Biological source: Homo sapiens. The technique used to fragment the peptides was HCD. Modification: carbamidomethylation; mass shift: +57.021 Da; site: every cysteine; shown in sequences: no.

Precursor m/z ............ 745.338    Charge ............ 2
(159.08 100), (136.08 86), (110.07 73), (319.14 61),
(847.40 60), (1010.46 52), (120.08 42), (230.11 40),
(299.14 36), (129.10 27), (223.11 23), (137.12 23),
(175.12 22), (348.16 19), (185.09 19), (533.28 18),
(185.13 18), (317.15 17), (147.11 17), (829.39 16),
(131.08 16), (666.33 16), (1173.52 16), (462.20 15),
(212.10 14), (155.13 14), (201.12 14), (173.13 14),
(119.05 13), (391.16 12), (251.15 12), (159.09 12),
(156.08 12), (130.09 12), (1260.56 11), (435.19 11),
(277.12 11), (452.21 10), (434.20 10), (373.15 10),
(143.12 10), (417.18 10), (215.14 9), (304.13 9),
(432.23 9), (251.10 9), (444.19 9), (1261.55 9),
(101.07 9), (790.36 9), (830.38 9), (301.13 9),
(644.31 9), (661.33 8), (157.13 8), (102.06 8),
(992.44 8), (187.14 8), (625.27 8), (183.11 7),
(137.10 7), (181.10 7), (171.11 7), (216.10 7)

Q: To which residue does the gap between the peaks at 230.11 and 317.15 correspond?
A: Measured gap 87.04 versus residue mass 87.03: a match to serine (S).

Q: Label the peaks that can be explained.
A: imm Q at 101.07, imm E at 102.06, imm H at 110.07, a(2) at 131.08, imm Y at 136.08, b(2) at 159.08, internal TL-CO at 187.14, b(3)-H2O at 212.10, internal TL at 215.14, internal GAS at 216.10, internal SY-CO at 223.11, b(3) at 230.11, internal SY at 251.10, internal LH at 251.15, b(4)-H2O at 299.14, y(2)-H2O at 301.13, b(4) at 317.15, y(2) at 319.14, y(3) at 432.23, b(5)-H2O at 462.20, y(4) at 533.28, b(6)-H2O at 625.27, y(5)-NH3 at 644.31, y(5) at 661.33, y(7)-H2O at 829.39, y(7) at 847.40, y(8)-H2O at 992.44, y(8) at 1010.46, y(9) at 1173.52, y(10) at 1260.56

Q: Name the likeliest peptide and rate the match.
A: TGASYYGEQTLHY - almost certain